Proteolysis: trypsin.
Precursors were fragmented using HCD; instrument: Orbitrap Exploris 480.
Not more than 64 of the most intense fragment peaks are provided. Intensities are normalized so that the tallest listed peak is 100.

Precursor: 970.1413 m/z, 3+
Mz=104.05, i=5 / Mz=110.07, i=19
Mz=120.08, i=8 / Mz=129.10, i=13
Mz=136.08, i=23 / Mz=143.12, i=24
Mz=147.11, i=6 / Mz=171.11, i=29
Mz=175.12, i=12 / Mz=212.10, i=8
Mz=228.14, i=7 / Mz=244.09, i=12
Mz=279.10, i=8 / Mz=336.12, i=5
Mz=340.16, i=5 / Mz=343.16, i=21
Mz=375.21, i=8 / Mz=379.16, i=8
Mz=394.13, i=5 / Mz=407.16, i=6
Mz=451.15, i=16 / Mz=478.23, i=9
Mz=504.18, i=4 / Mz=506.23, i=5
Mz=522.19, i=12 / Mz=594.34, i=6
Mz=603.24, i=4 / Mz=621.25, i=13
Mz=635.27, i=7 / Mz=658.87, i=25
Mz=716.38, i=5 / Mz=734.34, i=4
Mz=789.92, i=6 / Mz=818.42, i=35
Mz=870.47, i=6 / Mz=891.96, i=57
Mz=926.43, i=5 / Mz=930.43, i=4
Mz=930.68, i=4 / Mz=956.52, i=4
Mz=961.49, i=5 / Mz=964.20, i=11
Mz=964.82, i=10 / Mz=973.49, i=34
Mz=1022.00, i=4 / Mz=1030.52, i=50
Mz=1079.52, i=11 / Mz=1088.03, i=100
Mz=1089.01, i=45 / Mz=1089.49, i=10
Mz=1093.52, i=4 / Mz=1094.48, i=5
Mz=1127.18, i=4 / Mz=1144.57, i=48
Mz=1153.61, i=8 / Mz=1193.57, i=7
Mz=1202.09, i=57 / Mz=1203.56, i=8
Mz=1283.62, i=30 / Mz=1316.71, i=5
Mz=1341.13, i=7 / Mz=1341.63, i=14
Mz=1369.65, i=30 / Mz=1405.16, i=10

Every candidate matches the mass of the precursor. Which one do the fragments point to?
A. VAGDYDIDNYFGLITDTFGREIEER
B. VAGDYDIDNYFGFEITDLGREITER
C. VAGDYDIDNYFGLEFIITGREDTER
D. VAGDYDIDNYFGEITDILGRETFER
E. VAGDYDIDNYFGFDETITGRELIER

(E)

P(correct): 90%
Assignments: 120.08 (immonium F); 136.08 (immonium Y); 143.12 (a2); 171.11 (b2); 175.12 (y1); 228.14 (b3); 244.09 (int. AGD); 279.10 (int. DY); 336.12 (int. GDY); 343.16 (b4); 394.13 (int. DYD); 407.16 (int. AGDY); 451.15 (int. GDYD); 478.23 (a5); 506.23 (b5); 594.34 (y10 2+); 603.24 (b6-H2O); 621.25 (b6); 658.87 (y11 2+); 716.38 (y12 2+); 734.34 (b7); 789.92 (y13 2+); 818.42 (y14 2+); 891.96 (y15 2+); 956.52 (y8-NH3); 973.49 (y16 2+); 1022.00 (y17-NH3 2+); 1030.52 (y17 2+); 1079.52 (y18-NH3 2+); 1088.03 (y18 2+); 1144.57 (y19 2+); 1193.57 (y20-NH3 2+); 1202.09 (y20 2+); 1283.62 (y21 2+); 1316.71 (y11); 1341.13 (y22 2+); 1341.63 (y22 2+ M+1); 1369.65 (y23 2+); 1405.16 (y24 2+)